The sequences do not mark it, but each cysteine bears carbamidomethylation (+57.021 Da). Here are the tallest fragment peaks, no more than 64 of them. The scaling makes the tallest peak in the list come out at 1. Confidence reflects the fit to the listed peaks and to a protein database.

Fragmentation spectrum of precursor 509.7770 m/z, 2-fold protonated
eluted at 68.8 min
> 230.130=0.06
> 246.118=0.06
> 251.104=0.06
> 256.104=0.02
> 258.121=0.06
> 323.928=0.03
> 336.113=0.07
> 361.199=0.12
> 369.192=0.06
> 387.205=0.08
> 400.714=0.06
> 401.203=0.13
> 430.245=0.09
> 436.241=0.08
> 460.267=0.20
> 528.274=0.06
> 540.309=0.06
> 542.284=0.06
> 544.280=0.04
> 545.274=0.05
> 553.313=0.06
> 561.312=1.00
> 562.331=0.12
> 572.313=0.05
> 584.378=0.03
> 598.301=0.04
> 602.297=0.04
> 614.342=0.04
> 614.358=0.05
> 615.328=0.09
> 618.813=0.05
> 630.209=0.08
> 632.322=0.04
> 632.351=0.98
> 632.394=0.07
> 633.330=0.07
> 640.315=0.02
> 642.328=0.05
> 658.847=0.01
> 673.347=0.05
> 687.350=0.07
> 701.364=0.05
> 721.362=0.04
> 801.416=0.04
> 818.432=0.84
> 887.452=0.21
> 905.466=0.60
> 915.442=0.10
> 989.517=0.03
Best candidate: ISWATVWR [0.99]
Modifications: none; Molecular formula: C49H71N13O11; Error: -0.2 ppm; Matched intensity: 69%; Bond coverage: 6 of 7; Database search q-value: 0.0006; Neutral mass: 1017.539 Da; Order not shown by the fragments: W7-R8
Matched peaks: 561.312 is y_4, 632.351 is y_5, 818.432 is y_6, 905.466 is y_7, 887.452 is y_7-H2O, 460.267 is y_3, 401.203 is y_6-NH3 2+, 361.199 is y_2, 615.328 is y_5-NH3, 387.205 is b_3, 400.714 is y_6-H2O 2+, 369.192 is b_3-H2O, 614.342 is y_5-H2O

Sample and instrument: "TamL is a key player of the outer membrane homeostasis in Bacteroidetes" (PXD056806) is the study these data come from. The sample was taken from Flavobacterium johnsoniae. Experimental condition: medium: CYE medium. The digest was prepared with trypsin. Instrument used: timsTOF Pro.